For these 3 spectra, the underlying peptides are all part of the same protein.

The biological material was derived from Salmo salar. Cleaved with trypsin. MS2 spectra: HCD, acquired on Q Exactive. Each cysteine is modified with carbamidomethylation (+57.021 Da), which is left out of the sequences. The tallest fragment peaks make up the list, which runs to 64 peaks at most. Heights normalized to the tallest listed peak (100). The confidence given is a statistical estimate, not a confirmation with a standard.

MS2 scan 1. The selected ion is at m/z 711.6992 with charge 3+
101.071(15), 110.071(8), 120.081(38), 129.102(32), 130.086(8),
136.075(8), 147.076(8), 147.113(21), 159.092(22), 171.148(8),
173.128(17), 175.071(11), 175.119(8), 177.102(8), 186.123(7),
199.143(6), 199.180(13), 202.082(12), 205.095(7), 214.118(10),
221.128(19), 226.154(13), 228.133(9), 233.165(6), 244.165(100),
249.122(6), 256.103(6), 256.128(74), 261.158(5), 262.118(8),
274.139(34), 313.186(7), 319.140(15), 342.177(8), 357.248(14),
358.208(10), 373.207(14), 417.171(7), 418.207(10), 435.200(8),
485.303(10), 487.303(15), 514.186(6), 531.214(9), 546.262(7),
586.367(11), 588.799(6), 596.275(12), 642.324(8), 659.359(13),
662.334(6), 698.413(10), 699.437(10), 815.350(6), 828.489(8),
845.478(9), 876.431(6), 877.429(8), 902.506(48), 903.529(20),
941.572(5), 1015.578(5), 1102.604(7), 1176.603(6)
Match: SSVVNSGSNAQSIGFNVQIPK (0.99)
Assignments: Imm-Q = 101.071, Imm-F = 120.081, y1-H2O = 129.102, y1-NH3 = 130.086, a2 = 147.076, y1 = 147.113, internal VV-CO = 171.148, b2 = 175.071, internal GF-CO = 177.102, internal VN-CO = 186.123, internal VV = 199.143, internal NS = 202.082, internal GF = 205.095, internal VN = 214.118, y2-H2O = 226.154, internal VQ = 228.133, y2 = 244.165, b3-H2O = 256.128, internal FN = 262.118, b3 = 274.139, internal VVN = 313.186, internal GFN = 319.140, internal NVQ = 342.177, y3 = 357.248, b4 = 373.207, internal GFNV = 418.207, y4 = 485.303, y6 = 698.413, b9-NH3 = 815.350, y7 = 845.478, y8 = 902.506, y9 = 1015.578, y10 = 1102.604

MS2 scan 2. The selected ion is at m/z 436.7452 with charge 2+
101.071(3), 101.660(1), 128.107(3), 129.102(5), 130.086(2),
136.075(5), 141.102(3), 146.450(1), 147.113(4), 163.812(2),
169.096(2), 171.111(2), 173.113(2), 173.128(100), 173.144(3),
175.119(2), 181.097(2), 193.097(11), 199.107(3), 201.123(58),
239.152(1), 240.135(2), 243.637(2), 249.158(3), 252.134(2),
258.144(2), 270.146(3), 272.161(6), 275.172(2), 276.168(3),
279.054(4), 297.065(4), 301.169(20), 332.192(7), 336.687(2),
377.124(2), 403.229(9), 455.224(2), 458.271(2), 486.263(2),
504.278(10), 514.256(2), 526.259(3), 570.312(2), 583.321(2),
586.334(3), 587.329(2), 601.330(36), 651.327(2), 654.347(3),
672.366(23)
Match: SLAPTAGQK (0.99)
Assignments: Imm-Q = 101.071, y1-H2O = 129.102, y1-NH3 = 130.086, internal AP-CO = 141.102, y1 = 147.113, internal AP = 169.096, internal PT-CO = 171.111, a2 = 173.128, internal PT-H2O = 181.097, internal PT = 199.107, b2 = 201.123, y5-H2O++ = 243.637, internal APT-H2O = 252.134, y2-NH3 = 258.144, internal APT = 270.146, b3 = 272.161, y2 = 275.172, y6++ = 301.169, y3 = 332.192, y7++ = 336.687, y4 = 403.229, internal PTAGQ = 455.224, y5-H2O = 486.263, y5 = 504.278, y6-H2O = 583.321, y6 = 601.330, y7 = 672.366

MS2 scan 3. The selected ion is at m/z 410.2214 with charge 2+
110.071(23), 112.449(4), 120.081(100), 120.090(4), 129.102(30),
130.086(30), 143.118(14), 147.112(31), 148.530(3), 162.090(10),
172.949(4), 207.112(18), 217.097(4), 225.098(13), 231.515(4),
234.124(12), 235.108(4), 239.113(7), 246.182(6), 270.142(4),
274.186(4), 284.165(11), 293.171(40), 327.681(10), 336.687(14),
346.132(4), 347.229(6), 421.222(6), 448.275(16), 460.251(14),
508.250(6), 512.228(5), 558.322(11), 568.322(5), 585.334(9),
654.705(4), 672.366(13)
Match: FSHTTVK (0.99)
Assignments: Imm-H = 110.071, Imm-F = 120.081, y1-H2O = 129.102, y1-NH3 = 130.086, y1 = 147.112, a2 = 207.112, b2-H2O = 217.097, internal SH = 225.098, b2 = 235.108, internal HT = 239.113, y2 = 246.182, y5-H2O++ = 284.165, y5++ = 293.171, y6-H2O++ = 327.681, y6++ = 336.687, y3 = 347.229, y4 = 448.275, y5 = 585.334, y6 = 672.366

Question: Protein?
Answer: Inter-alpha-trypsin inhibitor heavy chain H2 (LOC106609267, A0A1S3SG78).

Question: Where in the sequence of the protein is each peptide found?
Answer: FSHTTVK (76-82), SSVVNSGSNAQSIGFNVQIPK (83-103), SLAPTAGQK (588-596).

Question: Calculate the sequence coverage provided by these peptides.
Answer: In residues: 37 of 941, or 4%.